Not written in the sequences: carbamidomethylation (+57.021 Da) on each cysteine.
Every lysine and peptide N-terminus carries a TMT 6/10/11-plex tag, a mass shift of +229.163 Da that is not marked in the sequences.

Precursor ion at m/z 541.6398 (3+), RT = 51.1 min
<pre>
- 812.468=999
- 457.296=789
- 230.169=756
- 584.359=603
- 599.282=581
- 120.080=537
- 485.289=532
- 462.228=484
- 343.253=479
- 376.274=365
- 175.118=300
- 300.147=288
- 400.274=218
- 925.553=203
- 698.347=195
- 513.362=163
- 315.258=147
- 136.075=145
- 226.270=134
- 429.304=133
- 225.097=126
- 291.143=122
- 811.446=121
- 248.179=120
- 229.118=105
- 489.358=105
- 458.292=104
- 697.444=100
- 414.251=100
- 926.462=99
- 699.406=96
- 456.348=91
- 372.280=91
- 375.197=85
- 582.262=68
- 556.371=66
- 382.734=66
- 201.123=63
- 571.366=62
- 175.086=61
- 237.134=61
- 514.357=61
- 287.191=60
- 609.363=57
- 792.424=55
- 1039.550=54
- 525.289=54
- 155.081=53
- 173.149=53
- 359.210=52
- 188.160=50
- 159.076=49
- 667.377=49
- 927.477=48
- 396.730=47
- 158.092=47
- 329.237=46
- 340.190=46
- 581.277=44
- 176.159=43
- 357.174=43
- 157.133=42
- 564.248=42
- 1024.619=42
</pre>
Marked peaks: 175.12 is y1 +R, 375.20 is y3 +AE, 462.23 is y4 +S, 599.28 is y5 +H, 300.15 is y5²⁺, 811.45 is y7 +LV, 926.46 is y8 +D, 1039.55 is y9 +L, 414.25 is b2 +PS, 485.29 is b3 +A, 584.36 is b4 +V, 697.44 is b5 +L, 812.47 is b6 +D, 925.55 is b7 +L, 1024.62 is b8 +V, 158.09 is y1-NH3, 581.28 is y5-H2O, 582.26 is y5-NH3, 291.14 is y5-H2O²⁺, 457.30 is a3, 159.08 is int SA, 201.12 is int LD-CO, 225.10 is int HS, 229.12 is int LD, 237.13 is int VH, 230.17 is intact tag
Assignment: PSAVLDLVHSAER - 0.99
Calculated monoisotopic mass: 1621.8991 Da | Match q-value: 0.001 | Protein match: Cytoplasmic tRNA 2-thiolation protein 1 (CTU1, Q7Z7A3) | Residues: 260-272 | Species: Homo sapiens | Precursor neutral mass: 1621.898 Da | Order not shown by the fragments: P1-S2, A11-E12

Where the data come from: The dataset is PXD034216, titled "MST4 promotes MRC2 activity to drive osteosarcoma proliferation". Sample origin: Homo sapiens. Sample conditions: strain: SaOS-2; material: osteosarcoma cells; tmt mix: MST4 overexpression and empty vector control, three replicates each. The peptides come from proteins digested with trypsin. MS/MS on Orbitrap Fusion, fragmentation by HCD.